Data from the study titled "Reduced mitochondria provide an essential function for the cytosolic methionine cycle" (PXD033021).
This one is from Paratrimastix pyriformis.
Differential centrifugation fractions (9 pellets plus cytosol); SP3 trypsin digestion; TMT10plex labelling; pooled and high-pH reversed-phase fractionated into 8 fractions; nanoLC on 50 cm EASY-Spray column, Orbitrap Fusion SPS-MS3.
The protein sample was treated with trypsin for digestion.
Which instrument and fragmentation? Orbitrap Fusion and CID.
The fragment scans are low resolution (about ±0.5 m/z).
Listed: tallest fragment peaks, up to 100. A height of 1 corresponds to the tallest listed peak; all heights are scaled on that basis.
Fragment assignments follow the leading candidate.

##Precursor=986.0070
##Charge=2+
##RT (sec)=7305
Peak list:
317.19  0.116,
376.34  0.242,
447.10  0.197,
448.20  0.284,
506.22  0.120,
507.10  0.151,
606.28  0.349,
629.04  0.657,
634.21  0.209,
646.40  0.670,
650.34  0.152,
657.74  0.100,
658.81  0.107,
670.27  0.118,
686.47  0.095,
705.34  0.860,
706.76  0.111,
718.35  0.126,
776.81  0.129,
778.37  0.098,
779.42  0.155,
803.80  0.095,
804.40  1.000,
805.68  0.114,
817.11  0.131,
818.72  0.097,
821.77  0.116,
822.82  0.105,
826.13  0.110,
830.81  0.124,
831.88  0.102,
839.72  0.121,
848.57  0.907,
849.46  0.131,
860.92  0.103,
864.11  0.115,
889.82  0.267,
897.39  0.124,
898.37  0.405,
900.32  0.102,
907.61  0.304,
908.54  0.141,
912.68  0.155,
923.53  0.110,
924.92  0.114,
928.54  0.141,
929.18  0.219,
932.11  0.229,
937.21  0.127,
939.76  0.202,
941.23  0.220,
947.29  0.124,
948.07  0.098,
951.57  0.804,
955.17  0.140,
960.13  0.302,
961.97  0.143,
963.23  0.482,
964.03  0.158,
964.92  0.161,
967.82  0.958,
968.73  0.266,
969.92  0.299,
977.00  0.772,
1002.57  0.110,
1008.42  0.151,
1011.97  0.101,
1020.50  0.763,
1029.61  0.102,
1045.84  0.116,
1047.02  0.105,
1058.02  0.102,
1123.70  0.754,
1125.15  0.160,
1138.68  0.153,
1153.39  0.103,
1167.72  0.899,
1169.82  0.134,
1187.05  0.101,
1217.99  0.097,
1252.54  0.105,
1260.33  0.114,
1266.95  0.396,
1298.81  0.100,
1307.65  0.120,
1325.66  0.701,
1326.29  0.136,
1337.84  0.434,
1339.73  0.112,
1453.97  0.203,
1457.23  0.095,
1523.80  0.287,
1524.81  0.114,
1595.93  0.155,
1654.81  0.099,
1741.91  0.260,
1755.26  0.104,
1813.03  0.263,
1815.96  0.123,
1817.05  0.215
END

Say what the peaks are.
* 376.34 = y1
* 646.40 = y4
* 848.57 = y6
* 963.23 = y7
* 1020.50 = y8
* 1167.72 = y9
* 1266.95 = y10
* 1337.84 = y11
* 1523.80 = y12
* 1654.81 = y13
* 317.19 = b1
* 448.20 = b2
* 705.34 = b4
* 804.40 = b5
* 951.57 = b6
* 1008.42 = b7
* 1123.70 = b8
* 1325.66 = b10
* 1595.93 = b13
* 1002.57 = y8-H2O
* 1307.65 = b10-H2O
* 606.28 = a3
* 923.53 = a6
* 634.21 = b3 or y10++
* 977.00 = prec-H2O++
* 849.46 = y6 13C
* 964.03 = y7 13C

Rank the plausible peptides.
{"[TMT6plex]-SMWAVFGDSDQAAK[TMT6plex]": "firm, 99%"}